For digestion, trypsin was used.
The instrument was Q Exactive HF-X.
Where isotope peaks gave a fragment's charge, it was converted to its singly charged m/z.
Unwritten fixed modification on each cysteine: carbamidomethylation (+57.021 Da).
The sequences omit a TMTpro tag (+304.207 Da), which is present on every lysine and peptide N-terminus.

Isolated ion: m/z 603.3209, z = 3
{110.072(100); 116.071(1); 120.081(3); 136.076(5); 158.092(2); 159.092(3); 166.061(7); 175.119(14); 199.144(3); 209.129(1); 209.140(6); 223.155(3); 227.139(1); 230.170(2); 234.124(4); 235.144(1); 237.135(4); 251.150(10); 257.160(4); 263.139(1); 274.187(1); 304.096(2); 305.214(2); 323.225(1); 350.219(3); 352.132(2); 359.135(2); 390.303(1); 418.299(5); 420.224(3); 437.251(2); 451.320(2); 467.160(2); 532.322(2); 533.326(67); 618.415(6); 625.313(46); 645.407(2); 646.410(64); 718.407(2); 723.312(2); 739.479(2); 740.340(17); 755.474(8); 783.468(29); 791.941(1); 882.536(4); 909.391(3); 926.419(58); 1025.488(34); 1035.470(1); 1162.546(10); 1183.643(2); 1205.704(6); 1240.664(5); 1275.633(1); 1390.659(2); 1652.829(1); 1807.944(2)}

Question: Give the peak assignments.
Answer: 110.072 is H immonium, 533.326 is b2, 646.410 is b3, 926.419 is y7, 625.313 is y5, 1025.488 is y8, 783.468 is b4, 740.340 is y6, 175.119 is y1, 1162.546 is y9, 251.150 is int. IH, 755.474 is a4, 209.140 is int. HV-28, 618.415 is a3, 136.076 is Y immonium, 1240.664 is b8, 418.299 is b1, 237.135 is int. HV, 257.160 is y2-17, 882.536 is b5, 350.219 is int. IHV, 159.092 is W immonium, 420.224 is y3-17, 909.391 is y7-17, 223.155 is int. IH-28, 352.132 is int. GMY, 304.096 is int. DGM, 305.214 is tag ion, 1390.659 is y11, 437.251 is y3, 467.160 is int. DGMY, 158.092 is y1-17, 1807.944 is p, 359.135 is int. WDG, 1183.643 is b7, 723.312 is y6-17, 235.144 is int. YV-28, 263.139 is int. YV, 274.187 is y2, 390.303 is a1, 1275.633 is y10

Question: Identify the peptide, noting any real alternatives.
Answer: LDIHVWDGMYVR
ID confidence: 99%
Next best: none in contention